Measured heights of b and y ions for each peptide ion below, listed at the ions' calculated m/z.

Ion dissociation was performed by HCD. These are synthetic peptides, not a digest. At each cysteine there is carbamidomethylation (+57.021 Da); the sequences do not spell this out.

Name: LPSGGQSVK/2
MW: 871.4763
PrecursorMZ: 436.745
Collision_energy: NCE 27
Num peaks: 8
147.113 4 y1
211.144 6 b2
333.213 1 y3
380.203 100 y8²⁺
518.293 1 y5
575.315 7 y6
662.347 30 y7
759.400 14 y8

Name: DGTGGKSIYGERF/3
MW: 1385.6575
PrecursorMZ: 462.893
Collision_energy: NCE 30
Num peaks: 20
166.086 2 y1
173.056 11 b2
226.119 2 y3²⁺
274.103 4 b3
322.187 8 y2
331.125 1 b4
336.161 13 y5²⁺
451.230 12 y3
500.267 4 y8²⁺
508.251 100 y4
516.241 3 b6
528.777 5 y9²⁺
557.288 33 y10²⁺
603.273 11 b7
607.812 18 y11²⁺
636.323 6 y12²⁺
671.315 77 y5
716.357 7 b8
784.399 11 y6
871.431 21 y7

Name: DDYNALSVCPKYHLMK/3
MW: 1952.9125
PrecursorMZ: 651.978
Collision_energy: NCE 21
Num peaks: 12
231.061 24 b2
394.124 14 b3
508.167 11 b4
538.773 11 y8²⁺
579.205 22 b5
588.307 11 y9²⁺
631.823 66 y10²⁺
688.365 99 y11²⁺
692.289 6 b6
723.883 68 y12²⁺
780.905 100 y13²⁺
862.437 64 y14²⁺

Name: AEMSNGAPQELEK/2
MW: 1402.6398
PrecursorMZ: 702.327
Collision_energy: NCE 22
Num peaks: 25
147.113 7 y1
201.087 31 b2
276.155 10 y2
332.127 11 b3
389.239 8 y3
419.159 8 b4
493.251 2 y9²⁺
518.282 4 y4
533.202 6 b5
536.767 3 y10²⁺
590.224 5 b6
602.287 39 y11²⁺
646.341 1 y5
661.261 17 b7
666.809 3 y12²⁺
743.393 100 y6
814.430 15 y7
871.452 36 y8
886.372 1 b9
985.495 22 y9
1015.415 2 b10
1072.527 35 y10
1128.499 3 b11
1203.567 12 y11
1257.542 4 b12

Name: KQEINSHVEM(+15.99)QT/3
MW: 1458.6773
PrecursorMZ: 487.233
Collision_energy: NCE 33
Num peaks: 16
120.066 46 y1
248.124 3 y2
257.161 7 b2
307.169 2 b5²⁺
386.203 12 b3
419.214 52 b7²⁺
468.749 27 b8²⁺
499.287 9 b4
533.270 100 b9²⁺
606.788 40 b10²⁺
613.330 5 b5
670.817 4 b11²⁺
700.362 12 b6
837.421 16 b7
936.490 6 b8
1065.532 3 b9

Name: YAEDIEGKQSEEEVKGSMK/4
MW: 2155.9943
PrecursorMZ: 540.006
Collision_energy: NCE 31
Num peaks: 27
147.113 33 y1
235.108 71 b2
278.153 7 y2
325.189 20 y6²⁺
389.710 7 y7²⁺
422.207 29 y4
454.231 11 y8²⁺
479.177 9 b4
479.573 18 y13³⁺
522.587 11 y14³⁺
550.302 29 y5
560.282 24 y15³⁺
562.269 18 y10²⁺
598.624 33 y16³⁺
641.639 76 y17³⁺
649.370 16 y6
665.318 100 y18³⁺
690.345 18 y12²⁺
718.856 73 y13²⁺
778.413 11 y7
783.377 64 y14²⁺
839.919 24 y15²⁺
897.433 49 y16²⁺
907.455 16 y8
1036.498 7 y9
1123.530 11 y10
1251.589 4 y11

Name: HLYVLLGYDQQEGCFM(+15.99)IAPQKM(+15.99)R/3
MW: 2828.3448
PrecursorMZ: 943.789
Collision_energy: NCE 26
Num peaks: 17
251.150 100 b2
414.214 25 b3
513.282 33 b4
626.366 33 b5
675.361 33 y5
685.823 8 y11²⁺
739.450 33 b6
746.398 17 y6
878.402 17 y14²⁺
985.942 8 b16²⁺
1045.958 58 y17²⁺
1074.562 8 b9
1102.500 33 y18²⁺
1159.042 17 y19²⁺
1208.577 25 y20²⁺
1290.108 75 y21²⁺
1346.650 17 y22²⁺

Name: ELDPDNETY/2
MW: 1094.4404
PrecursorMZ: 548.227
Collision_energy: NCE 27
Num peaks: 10
182.081 100 y1
243.134 4 b2
283.129 27 y2
358.161 3 b3
570.241 2 b5
684.284 10 b6
738.294 7 y6
813.326 26 b7
853.321 2 y7
914.374 24 b8

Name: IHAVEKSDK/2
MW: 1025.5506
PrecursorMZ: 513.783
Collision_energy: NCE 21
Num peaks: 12
147.113 11 y1
251.150 68 b2
322.187 15 b3
349.172 4 y3
421.256 5 b4
457.241 63 y8²⁺
477.267 5 y4
550.298 6 b5
606.309 7 y5
705.378 17 y6
776.415 100 y7
880.452 9 b8

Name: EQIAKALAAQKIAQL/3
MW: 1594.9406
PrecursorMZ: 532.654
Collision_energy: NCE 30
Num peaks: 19
132.102 100 y1
258.108 43 b2
260.160 13 y2
331.198 8 y3
377.727 8 b7²⁺
413.245 6 b8²⁺
572.377 27 y5
577.866 9 y11²⁺
613.385 25 y12²⁺
641.362 20 b6
668.901 13 b13²⁺
669.927 22 y13²⁺
700.435 26 y6
732.930 7 b14²⁺
754.446 23 b7
771.472 34 y7
825.483 20 b8
842.509 20 y8
1024.579 6 b10

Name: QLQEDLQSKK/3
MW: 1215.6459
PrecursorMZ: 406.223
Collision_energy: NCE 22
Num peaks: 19
147.113 12 y1
181.624 2 y3²⁺
242.150 17 b2
245.653 6 y4²⁺
275.208 4 y2
302.195 65 y5²⁺
359.708 42 y6²⁺
362.240 35 y3
370.208 2 b3
424.230 94 y7²⁺
488.259 100 y8²⁺
490.298 38 y4
499.251 2 b4
535.777 10 b9²⁺
544.801 23 y9²⁺
603.382 12 y5
614.278 15 b5
718.409 8 y6
847.452 6 y7